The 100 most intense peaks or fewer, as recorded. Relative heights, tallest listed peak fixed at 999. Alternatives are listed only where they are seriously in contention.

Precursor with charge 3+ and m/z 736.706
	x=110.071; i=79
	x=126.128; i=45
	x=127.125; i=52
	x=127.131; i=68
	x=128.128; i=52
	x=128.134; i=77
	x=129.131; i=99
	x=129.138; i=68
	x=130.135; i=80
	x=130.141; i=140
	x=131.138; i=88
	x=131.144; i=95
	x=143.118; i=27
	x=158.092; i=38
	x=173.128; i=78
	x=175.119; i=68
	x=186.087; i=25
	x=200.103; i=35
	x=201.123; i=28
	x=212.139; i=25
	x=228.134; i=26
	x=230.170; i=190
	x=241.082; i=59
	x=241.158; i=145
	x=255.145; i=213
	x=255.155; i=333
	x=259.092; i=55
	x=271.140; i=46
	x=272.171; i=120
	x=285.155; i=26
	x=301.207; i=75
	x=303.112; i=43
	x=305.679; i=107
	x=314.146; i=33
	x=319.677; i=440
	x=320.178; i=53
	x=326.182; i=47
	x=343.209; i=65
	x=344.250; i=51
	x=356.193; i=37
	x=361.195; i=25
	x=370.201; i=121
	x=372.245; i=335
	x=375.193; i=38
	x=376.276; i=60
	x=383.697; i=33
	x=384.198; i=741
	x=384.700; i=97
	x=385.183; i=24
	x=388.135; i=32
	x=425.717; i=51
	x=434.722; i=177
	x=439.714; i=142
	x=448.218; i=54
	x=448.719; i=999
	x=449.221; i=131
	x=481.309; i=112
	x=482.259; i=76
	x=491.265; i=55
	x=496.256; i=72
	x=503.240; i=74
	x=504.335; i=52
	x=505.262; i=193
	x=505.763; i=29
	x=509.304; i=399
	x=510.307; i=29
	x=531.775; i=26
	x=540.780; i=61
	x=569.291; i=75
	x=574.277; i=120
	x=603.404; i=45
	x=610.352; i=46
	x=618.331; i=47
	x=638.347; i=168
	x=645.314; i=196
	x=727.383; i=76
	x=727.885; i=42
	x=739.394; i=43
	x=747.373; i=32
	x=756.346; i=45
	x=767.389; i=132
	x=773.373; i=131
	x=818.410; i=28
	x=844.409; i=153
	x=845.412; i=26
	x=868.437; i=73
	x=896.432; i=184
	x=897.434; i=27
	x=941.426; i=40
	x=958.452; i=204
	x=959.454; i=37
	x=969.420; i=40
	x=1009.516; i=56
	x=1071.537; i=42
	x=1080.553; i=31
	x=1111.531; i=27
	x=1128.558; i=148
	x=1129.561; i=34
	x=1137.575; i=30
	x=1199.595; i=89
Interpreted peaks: 175.119 [y1] | 272.171 [y2] | 343.209 [y3] | 503.240 [y4] | 574.277 [y5] | 645.314 [y6] | 773.373 [y7] | 844.409 [y8] | 958.452 [y9] | 1071.537 [y10] | 1128.558 [y11] | 1199.595 [y12] | 301.207 [b1] | 372.245 [b2] | 509.304 [b3] | 255.155 [b3++] | 638.347 [b4] | 319.677 [b4++] | 767.389 [b5] | 384.198 [b5++] | 896.432 [b6] | 448.719 [b6++] | 1009.516 [b7] | 505.262 [b7++] | 1080.553 [b8] | 540.780 [b8++] | 1137.575 [b9] | 569.291 [b9++] | 158.092 [y1-NH3] | 255.145 [y2-NH3] | 326.182 [y3-NH3] | 756.346 [y7-NH3] | 941.426 [y9-NH3] | 1111.531 [y11-NH3] | 375.193 [b5-H2O++] | 439.714 [b6-H2O++] | 496.256 [b7-H2O++] | 531.775 [b8-H2O++] | 344.250 [a2] | 481.309 [a3] | 610.352 [a4] | 739.394 [a5] | 868.437 [a6] | 186.087 [int NA] | 200.103 [int AQ] | 228.134 [int LN] | 241.082 [int EE-H2O] | 259.092 [int EE] | 271.140 [int AQA] | 285.155 [int GLN] | 303.112 [int AAC(+57.02)] | 314.146 [int NAQ] | 356.193 [int AGLN] | 385.183 [int NAQA] | 388.135 [int EEE] | 110.071 [immonium H] | 230.170 [cleaved tag] | 126.128 [reporter ion] | 127.125 [reporter ion] | 127.131 [reporter ion] | 128.128 [reporter ion] | 128.134 [reporter ion] | 129.131 [reporter ion] | 129.138 [reporter ion] | 130.135 [reporter ion] | 130.141 [reporter ion] | 131.138 [reporter ion] | 131.144 [reporter ion] | 320.178 [b4++ isotope] | 384.700 [b5++ isotope] | 449.221 [b6++ isotope] | 505.763 [b7++ isotope] | 510.307 [b3 isotope] | 845.412 [y8 isotope] | 897.434 [b6 isotope] | 959.454 [y9 isotope] | 1129.561 [y11 isotope]
Call: (+229.16)-AAHEEELAGLNAQAAC(+57.02)APR 99%
Calculated monoisotopic mass: 2207.0956 Da | Intensity explained: 86% | Bonds covered: 18 of 18 | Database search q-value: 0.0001 | Residues the ladder does not order: none

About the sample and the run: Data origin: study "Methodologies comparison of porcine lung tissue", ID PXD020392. The sample under study is from Sus scrofa domesticus. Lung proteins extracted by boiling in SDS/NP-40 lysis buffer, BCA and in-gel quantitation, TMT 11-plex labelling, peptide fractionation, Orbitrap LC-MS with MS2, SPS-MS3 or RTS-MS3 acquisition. Experimental condition: material: lung tissue; tmt mix: control and hydrogen sulfide inhalation lung samples; fraction: fraction 4. Enzyme: trypsin. Recorded with HCD fragmentation (instrument: Orbitrap Fusion Lumos).